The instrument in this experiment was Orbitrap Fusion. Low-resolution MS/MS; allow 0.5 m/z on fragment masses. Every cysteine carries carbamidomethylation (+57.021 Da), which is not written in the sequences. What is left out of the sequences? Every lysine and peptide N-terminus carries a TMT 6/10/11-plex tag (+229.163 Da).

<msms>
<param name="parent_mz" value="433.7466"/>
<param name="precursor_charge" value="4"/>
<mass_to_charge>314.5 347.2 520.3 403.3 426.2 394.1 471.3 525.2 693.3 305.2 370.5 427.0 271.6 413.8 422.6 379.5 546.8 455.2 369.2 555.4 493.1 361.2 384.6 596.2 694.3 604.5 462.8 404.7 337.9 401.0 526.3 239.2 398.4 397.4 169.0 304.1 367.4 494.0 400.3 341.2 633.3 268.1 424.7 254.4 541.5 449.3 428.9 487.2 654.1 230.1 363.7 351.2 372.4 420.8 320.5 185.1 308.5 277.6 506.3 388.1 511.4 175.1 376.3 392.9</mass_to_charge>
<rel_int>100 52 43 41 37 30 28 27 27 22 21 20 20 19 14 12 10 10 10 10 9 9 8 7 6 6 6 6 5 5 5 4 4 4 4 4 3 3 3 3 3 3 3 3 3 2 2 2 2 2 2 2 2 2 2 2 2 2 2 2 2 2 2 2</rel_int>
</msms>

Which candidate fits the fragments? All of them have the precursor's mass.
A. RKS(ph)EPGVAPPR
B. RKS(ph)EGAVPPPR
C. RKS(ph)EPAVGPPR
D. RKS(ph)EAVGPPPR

RKS(ph)EPAVGPPR, labeled C. The number of matched b and y ions is 14 for A, 12 for B, 18 for C and 14 for D.

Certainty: near certain
Peak identities: 347.2 y7^2+, 426.2 y4, 471.3 b4-H3PO4^2+, 525.2 y5, 693.3 y7, 379.5 b5^3+, 369.2 y3, 555.4 b6-H3PO4^2+, 596.2 y6, 694.3 y7 iso1, 526.3 y5 iso1, 633.3 b8-H3PO4^2+, 351.2 y3-H2O, 175.1 y1